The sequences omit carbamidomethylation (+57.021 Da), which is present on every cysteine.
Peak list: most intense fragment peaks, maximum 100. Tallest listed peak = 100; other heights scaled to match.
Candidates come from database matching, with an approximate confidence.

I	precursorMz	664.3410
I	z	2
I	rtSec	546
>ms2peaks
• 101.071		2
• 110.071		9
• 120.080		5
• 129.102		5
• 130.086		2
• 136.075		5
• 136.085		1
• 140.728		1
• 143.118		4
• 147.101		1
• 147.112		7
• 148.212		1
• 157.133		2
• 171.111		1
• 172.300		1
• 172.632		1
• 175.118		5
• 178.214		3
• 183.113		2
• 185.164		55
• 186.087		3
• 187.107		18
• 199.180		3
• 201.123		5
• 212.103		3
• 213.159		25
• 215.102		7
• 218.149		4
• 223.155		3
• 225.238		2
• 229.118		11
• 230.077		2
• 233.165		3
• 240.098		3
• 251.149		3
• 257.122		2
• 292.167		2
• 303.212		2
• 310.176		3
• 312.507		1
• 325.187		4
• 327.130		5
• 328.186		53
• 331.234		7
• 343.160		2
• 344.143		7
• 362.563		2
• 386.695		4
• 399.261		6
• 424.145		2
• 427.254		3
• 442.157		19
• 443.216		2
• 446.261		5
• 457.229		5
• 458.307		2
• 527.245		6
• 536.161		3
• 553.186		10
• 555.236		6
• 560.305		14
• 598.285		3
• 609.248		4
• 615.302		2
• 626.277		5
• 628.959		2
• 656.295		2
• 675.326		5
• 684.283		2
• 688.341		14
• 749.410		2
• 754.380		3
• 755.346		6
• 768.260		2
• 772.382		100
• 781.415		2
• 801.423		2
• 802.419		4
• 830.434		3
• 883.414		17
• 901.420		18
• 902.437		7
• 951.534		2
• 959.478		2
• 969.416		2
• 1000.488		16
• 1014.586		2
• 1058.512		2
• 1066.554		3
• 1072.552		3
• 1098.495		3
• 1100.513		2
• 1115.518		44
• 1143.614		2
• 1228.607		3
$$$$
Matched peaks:
mz,ion
147.112,y1 +K
218.149,y2 +A
331.234,y3 +L
446.261,y4 +D
560.305,y5 +N
675.326,y6 +D
772.382,y7 +P
386.695,y7++
901.420,y8 +E
1000.488,y9 +V
1115.518,y10 +D
1228.607,y11 +L
213.159,b2 +VL
328.186,b3 +D
427.254,b4 +V
129.102,y1-H2O
130.086,y1-NH3
201.123,y2-NH3
754.380,y7-H2O
755.346,y7-NH3
883.414,y8-H2O
1098.495,y10-NH3
310.176,b3-H2O
185.164,a2
399.261,a4
187.107,int. DV-CO
215.102,int. DV
229.118,int. LD
230.077,int. DN
327.130,int. PDN
343.160,int. NDL
344.143,int. DVE
442.157,int. PDND
457.229,int. LDVE
555.236,int. PDNDL
626.277,int. PDNDLA
First choice: VLDVEPDNDLAK (confident, 99%)
Mods: none
Chemical formula: C57H94N14O22
Error: +0.6 ppm
Observed mass: 1326.667 Da
Order not shown by the fragments: none

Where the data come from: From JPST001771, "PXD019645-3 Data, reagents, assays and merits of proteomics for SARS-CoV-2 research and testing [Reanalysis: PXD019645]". The sample: material: cells. Enzymatic digestion was performed using trypsin. The spectra were recorded on Orbitrap Fusion Lumos.